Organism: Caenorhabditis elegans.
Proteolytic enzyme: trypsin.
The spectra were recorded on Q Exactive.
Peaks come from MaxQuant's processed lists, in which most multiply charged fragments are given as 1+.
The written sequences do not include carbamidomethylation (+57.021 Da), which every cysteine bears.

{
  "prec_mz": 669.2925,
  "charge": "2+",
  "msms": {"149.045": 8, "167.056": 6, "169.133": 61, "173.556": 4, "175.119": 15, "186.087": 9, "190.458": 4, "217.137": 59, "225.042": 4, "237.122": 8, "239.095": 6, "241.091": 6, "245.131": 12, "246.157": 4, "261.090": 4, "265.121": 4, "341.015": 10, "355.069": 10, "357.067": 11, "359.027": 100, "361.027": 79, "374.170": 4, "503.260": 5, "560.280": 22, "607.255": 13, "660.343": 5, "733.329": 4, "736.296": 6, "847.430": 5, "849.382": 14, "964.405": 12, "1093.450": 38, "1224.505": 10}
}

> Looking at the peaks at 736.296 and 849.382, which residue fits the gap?
For a gap of 113.086, the match is leucine or isoleucine (L/I), with residue mass 113.084.

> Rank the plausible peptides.
LMEDLQ(+0.98)SEEDK (prob. 99%)

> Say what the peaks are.
217.137 a2, 245.131 b2, 374.170 b3, 607.255 y5, 736.296 y6, 849.382 y7, 964.405 y8, 1093.450 y9

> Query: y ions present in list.
y5, y6, y7, y8 and y9.

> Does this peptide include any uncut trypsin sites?
No, none.